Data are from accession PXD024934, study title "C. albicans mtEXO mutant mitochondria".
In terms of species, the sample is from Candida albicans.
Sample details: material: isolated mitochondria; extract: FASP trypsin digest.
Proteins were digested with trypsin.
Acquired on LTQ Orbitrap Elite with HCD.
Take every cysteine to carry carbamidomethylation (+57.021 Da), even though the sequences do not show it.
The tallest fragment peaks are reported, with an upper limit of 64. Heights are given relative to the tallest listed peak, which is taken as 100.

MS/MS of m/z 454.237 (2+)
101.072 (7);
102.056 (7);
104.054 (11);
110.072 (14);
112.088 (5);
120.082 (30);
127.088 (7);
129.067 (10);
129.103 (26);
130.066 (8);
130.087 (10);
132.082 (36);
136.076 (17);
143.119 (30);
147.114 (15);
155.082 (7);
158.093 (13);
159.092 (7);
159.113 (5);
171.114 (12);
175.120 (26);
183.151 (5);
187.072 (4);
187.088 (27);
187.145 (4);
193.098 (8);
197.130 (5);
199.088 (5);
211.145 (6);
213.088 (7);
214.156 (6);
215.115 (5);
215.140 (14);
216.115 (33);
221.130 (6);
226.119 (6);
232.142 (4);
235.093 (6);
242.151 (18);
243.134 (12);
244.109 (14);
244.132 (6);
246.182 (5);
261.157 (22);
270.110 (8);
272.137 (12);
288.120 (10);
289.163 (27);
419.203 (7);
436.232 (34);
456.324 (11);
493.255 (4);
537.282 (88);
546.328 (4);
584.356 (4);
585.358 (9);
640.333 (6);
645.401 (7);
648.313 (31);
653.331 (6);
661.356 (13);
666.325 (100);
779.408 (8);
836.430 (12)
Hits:
  AGIETFGGR: 0.99
PTMs: none
Explained intensity: 55%
Protein: Mitochondrial 54S ribosomal protein MRPL1 (CAALFM_C500030WA, A0A1D8PMT8)
Species: Candida albicans
Residues the ladder does not order: none
Assigned peaks:
mz,ion
175.120,y1
232.142,y2
289.163,y3
436.232,y4
537.282,y5
666.325,y6
779.408,y7
836.430,y8
129.067,b2
242.151,b3
158.093,y1-NH3
215.115,y2-NH3
272.137,y3-NH3
419.203,y4-NH3
648.313,y6-H2O
101.072,a2
214.156,a3
143.119,int GI-CO
171.114,int GI
215.140,int IE-CO
243.134,int IE
102.056,imm E
112.088,imm R-NH3
120.082,imm F